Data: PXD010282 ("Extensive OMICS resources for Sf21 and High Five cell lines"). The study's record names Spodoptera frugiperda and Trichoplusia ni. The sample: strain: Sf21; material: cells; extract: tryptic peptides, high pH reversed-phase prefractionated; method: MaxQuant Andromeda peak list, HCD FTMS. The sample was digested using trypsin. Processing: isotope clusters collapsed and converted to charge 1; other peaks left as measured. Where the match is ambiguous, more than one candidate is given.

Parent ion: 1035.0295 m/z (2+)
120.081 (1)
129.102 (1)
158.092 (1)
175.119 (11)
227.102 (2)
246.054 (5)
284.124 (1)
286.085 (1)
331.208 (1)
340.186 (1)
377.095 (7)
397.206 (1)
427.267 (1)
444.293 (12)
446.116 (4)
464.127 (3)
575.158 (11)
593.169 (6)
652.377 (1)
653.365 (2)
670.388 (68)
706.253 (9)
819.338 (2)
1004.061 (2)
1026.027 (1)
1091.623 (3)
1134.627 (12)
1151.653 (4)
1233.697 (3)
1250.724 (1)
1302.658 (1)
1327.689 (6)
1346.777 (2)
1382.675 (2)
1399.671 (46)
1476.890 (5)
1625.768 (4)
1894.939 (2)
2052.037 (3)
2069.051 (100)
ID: [Formyl]-GC[Carbamidomethyl]MSELLVPLRDPELGVR (highly likely, 90%)
Modifications: formylation on the N-terminus and carbamidomethylation on C2; Calculated monoisotopic mass: 2068.0445 Da; Share of listed intensity explained: 94%; Backbone bonds with an ion: 11 of 17; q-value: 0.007
Marked peaks: 158.092 = y1-NH3, 175.119 = y1, 227.102 = int PE, 246.054 = b2, 331.208 = y3, 340.186 = int PEL, 377.095 = b3, 397.206 = int PELG, 427.267 = y4-NH3, 444.293 = y4, 446.116 = b4-H2O, 464.127 = b4, 575.158 = b5-H2O, 593.169 = b5, 652.377 = y6-H2O, 653.365 = y6-NH3, 670.388 = y6, 706.253 = b6, 819.338 = b7, 1026.027 = parent-H2O++, 1134.627 = y10-NH3, 1151.653 = y10, 1233.697 = y11-NH3, 1250.724 = y11, 1346.777 = y12-NH3, 1399.671 = b12, 1476.890 = y13, 1625.768 = b14, 1894.939 = b17, 2069.051 = parent